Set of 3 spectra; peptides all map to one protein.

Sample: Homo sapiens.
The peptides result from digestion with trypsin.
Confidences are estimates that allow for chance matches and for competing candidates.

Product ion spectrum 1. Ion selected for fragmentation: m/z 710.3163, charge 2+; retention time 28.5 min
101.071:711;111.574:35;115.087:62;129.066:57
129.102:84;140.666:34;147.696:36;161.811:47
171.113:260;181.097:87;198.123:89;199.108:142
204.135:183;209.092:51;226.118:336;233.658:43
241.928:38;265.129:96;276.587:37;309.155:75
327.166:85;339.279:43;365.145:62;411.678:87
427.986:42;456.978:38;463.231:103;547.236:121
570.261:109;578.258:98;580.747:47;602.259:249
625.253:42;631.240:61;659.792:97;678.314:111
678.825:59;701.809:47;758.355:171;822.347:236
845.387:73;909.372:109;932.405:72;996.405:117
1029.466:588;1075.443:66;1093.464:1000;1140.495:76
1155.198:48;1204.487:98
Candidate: TPQPSSPM[Oxidation]DQMGK - near certain
Peak identities: y2 at 204.14, y4 at 463.23, y5 at 578.26, y7 at 822.35, y7 2+ at 411.68, y8 at 909.37, y9 at 996.41, y10 at 1093.46, y10 2+ at 547.24, y12 2+ at 659.79, b2 at 199.11, b3 at 327.17, y1-H2O at 129.10, y8-CH4SO at 845.39, y10-CH4SO at 1029.47, y10-H2O at 1075.44, y11-NH3 at 1204.49, y11-H2O 2+ at 602.26, b2-H2O at 181.10, b3-H2O at 309.16, b7-NH3 at 678.31, a2 at 171.11, precursor-NH3 2+ at 701.81, internal PQ-CO at 198.12, internal PQ at 226.12, internal PSSPM[Oxidation]D at 631.24, immonium Q at 101.07

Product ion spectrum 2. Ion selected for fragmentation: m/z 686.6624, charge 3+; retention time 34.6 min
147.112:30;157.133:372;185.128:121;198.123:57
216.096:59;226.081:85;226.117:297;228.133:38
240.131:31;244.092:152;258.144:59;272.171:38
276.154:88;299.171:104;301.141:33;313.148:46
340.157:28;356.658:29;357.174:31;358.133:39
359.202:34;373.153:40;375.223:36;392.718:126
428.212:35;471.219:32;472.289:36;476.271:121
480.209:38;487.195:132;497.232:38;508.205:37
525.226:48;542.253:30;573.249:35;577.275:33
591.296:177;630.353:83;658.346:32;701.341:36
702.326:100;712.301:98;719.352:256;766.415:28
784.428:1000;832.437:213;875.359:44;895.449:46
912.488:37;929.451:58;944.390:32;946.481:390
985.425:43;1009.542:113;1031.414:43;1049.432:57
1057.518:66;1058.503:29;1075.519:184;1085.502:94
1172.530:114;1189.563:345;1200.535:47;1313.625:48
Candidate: NPQM[Oxidation]PQYSSPQPGSALSPR - near certain
Peak identities: y2 at 272.17, y3 at 359.20, y4 at 472.29, y6 at 630.35, y8 at 784.43, y8 2+ at 392.72, y9 at 912.49, y10 at 1009.54, b3 at 340.16, b4 at 487.20, b6 at 712.30, b7 at 875.36, b9 at 1049.43, y4-NH3 2+ at 228.13, y8-H2O at 766.42, y9-NH3 at 895.45, b8-H2O at 944.39, b9-H2O at 1031.41, internal GSA at 216.10, internal SPQ at 313.15, internal PQM[Oxidation] at 373.15

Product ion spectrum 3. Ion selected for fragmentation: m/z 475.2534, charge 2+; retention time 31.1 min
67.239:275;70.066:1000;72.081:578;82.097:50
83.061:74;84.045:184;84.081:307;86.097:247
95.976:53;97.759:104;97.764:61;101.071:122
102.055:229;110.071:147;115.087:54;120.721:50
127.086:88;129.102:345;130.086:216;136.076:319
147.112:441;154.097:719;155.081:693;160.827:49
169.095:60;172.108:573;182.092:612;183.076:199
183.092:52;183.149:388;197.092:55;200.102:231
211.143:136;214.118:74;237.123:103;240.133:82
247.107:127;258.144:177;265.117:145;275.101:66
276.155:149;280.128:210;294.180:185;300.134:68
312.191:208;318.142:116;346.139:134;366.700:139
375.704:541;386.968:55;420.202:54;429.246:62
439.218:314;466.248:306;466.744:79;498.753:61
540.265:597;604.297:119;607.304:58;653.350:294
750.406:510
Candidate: QAPLTYEK - near certain
Peak identities: y1 at 147.11, y2 at 276.16, y3 at 439.22, y4 at 540.27, y5 at 653.35, y6 at 750.41, y6 2+ at 375.70, b2 at 200.10, y1-H2O at 129.10, y1-NH3 at 130.09, y2-H2O at 258.14, y6-H2O 2+ at 366.70, b2-H2O at 182.09, b2-NH3 at 183.08, b3-NH3 at 280.13, a1 at 101.07, a2 at 172.11, precursor-H2O 2+ at 466.25, precursor-NH3 2+ at 466.74, internal AP at 169.10, internal PL-CO at 183.15, internal PL at 211.14, internal TY-CO at 237.12, internal TY-H2O at 247.11, internal TY at 265.12, internal PLT-H2O at 294.18, internal PLT at 312.19, internal PLTYE at 604.30, immonium P at 70.07, immonium E-H2O at 84.05, immonium K-NH3 at 84.08, immonium L/I at 86.10, immonium E at 102.06, immonium Y at 136.08

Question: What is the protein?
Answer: AT-rich interactive domain-containing protein 1A (ARID1A, O14497).